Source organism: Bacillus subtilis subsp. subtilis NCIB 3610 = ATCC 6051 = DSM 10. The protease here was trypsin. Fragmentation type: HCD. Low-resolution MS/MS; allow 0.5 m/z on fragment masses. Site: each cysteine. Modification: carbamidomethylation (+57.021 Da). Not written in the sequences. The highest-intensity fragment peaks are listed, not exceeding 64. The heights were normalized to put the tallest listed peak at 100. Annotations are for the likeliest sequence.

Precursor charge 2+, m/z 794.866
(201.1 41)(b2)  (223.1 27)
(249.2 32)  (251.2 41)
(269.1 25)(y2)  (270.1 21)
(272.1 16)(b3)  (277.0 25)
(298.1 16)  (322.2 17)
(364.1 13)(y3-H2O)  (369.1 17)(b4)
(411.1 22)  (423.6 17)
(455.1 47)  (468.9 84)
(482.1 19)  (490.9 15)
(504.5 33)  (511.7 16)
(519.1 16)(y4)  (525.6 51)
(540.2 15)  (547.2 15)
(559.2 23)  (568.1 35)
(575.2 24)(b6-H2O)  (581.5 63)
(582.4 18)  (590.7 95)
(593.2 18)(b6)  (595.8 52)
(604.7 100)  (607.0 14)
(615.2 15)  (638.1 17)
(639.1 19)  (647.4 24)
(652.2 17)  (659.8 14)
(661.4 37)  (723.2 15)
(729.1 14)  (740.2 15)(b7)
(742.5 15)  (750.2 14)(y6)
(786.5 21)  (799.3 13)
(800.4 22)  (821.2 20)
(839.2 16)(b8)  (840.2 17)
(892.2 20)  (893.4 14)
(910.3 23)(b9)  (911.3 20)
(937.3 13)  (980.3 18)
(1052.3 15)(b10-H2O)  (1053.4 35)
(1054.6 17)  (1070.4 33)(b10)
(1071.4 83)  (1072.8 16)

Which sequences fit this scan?
1. EAAPSHFVACHLYS (firm, 99%)

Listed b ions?
b2, b3, b4, b6, b7, b8, b9 and b10.

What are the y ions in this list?
y2, y4 and y6.

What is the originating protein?
Oligopeptide transport ATP-binding protein AppF (appF, P42065), residues 316 to 329.

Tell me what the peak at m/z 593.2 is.
m/z 593.2 represents b6, namely the first 6 residues (EAAPSH), charge 1+.